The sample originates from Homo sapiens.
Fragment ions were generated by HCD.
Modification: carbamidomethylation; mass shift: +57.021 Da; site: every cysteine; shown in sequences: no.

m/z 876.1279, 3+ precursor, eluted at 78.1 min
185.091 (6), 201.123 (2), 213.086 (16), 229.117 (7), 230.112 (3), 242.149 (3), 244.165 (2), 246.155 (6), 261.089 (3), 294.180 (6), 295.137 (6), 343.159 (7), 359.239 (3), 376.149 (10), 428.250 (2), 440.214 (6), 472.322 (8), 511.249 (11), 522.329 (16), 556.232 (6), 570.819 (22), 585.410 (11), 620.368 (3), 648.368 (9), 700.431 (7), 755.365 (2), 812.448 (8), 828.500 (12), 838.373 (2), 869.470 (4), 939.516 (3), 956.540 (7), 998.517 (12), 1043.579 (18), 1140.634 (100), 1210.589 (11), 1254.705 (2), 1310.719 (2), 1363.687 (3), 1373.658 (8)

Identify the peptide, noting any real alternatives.
LDNLDKLGEPDYIPSQQDILLAR
Confidence in the match: 0.99

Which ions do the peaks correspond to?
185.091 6 int PS
201.123 2 a2
213.086 16 int PD
229.117 7 b2
230.112 3 ?
242.149 3 ?
244.165 2 ?
246.155 6 y2
261.089 3 ?
294.180 6 ?
295.137 6 ?
343.159 7 b3
359.239 3 y3
376.149 10 int PDY
428.250 2 int KLGE
440.214 6 ?
472.322 8 y4
511.249 11 ?
522.329 16 ?
556.232 6 int PSQQD
570.819 22 y10++
585.410 11 y5
620.368 3 ?
648.368 9 ?
700.431 7 y6
755.365 2 ?
812.448 8 b7
828.500 12 ?
838.373 2 ?
869.470 4 b8
939.516 3 y8-NH3
956.540 7 y8
998.517 12 b9
1043.579 18 y9
1140.634 100 y10
1210.589 11 b11
1254.705 2 ?
1310.719 2 ?
1363.687 3 ?
1373.658 8 b12

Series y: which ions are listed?
y2, y3, y4, y5, y6, y8, y9 and y10.

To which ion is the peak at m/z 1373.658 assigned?
The peak at m/z 1373.658 belongs to b12, i.e. the first 12 residues (LDNLDKLGEPDY), charge 1+.

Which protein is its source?
Guanine nucleotide-binding protein subunit alpha-13 (GNA13, Q14344), residues 178 to 200.

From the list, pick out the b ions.
b2, b3, b7, b8, b9, b11 and b12.